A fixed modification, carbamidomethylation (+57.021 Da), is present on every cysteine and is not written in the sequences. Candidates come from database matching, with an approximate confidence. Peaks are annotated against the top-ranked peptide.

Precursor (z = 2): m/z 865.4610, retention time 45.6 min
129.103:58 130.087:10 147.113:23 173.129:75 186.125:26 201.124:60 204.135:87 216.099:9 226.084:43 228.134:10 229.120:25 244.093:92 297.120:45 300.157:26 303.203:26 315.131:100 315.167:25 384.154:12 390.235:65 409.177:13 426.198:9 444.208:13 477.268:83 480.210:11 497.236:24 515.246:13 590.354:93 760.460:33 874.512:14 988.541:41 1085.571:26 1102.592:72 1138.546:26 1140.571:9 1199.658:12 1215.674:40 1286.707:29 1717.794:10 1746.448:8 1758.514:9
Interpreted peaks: y1-H2O (129.10) | y1-NH3 (130.09) | y1 (147.11) | a2 (173.13) | y2-H2O (186.13) | b2 (201.12) | y2 (204.14) | int. NE-CO (216.10) | int. NE-H2O (226.08) | int. IN (228.13) | int. NE (244.09) | int. NEA-H2O (297.12) | y3 (303.20) | int. NEA (315.13) | b3 (315.17) | y4 (390.24) | b4-H2O (426.20) | b4 (444.21) | y5 (477.27) | b5-H2O (497.24) | b5 (515.25) | y6 (590.35) | y8 (760.46) | y9 (874.51) | y10 (988.54) | y11-NH3 (1085.57) | y11 (1102.59) | b11 (1140.57) | y12 (1215.67) | y13 (1286.71)
Top candidate: SINEALNNNGILSSVGK
Certainty: secure, 99%
Not ruled out: none
Elemental formula: C72H124N22O27
Precursor mass error: +3.9 ppm
Explained intensity: 89%
Backbone bonds with an ion: 14 of 16
Observed mass: 1728.907 Da
Order taken from the database: S1-I2, G10-I11

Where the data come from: Biological source: Homo sapiens. Fragment ions were generated by HCD.